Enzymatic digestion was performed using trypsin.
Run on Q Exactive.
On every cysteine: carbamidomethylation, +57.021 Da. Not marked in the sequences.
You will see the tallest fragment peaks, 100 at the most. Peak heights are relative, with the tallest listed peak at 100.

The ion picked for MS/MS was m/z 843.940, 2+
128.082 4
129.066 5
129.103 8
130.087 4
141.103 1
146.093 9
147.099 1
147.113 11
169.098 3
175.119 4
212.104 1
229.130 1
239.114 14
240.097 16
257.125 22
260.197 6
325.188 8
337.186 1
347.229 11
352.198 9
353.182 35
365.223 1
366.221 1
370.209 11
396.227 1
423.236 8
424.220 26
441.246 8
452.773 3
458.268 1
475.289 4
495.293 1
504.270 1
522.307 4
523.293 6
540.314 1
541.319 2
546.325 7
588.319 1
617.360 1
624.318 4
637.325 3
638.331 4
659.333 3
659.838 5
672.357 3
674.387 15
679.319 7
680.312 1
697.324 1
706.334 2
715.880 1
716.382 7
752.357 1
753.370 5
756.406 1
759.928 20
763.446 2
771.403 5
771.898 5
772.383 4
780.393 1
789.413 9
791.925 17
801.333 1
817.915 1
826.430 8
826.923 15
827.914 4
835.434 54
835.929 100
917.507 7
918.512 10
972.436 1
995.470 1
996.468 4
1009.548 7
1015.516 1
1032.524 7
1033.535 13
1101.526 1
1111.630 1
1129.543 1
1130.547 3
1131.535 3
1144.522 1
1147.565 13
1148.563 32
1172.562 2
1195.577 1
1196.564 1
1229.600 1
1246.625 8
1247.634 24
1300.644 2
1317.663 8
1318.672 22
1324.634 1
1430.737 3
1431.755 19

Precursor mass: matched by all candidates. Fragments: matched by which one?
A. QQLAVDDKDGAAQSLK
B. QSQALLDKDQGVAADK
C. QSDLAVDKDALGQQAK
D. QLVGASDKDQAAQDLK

QQLAVDDKDGAAQSLK (A). Matched fragment ions of the b and y series: 20 for A, 2 for B, 1 for C and 2 for D.

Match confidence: high
Identified fragments: 129.066 is internal GA; 129.103 is y1-H2O; 130.087 is y1-NH3; 147.113 is y1; 229.130 is a2; 239.114 is b2-H2O; 240.097 is b2-NH3; 257.125 is b2; 260.197 is y2; 347.229 is y3; 352.198 is b3-H2O; 353.182 is b3-NH3; 370.209 is b3; 423.236 is b4-H2O; 424.220 is b4-NH3; 441.246 is b4; 458.268 is y4-NH3; 475.289 is y4; 522.307 is b5-H2O; 523.293 is b5-NH3; 540.314 is b5; 546.325 is y5; 617.360 is y6; 637.325 is b6-H2O; 659.333 is y13^2+; 659.838 is y13^2+ isotope; 674.387 is y7; 715.880 is y14^2+; 752.357 is b7-H2O; 771.403 is y8-H2O; 772.383 is y8-NH3; 789.413 is y8; 835.434 is p-NH3^2+; 835.929 is p-NH3^2+ isotope; 917.507 is y9; 995.470 is b9-H2O; 996.468 is b9-NH3; 1015.516 is y10-NH3; 1032.524 is y10; 1129.543 is y11-H2O; 1130.547 is y11-NH3; 1147.565 is y11; 1229.600 is y12-NH3; 1246.625 is y12; 1300.644 is y13-NH3; 1317.663 is y13; 1430.737 is y14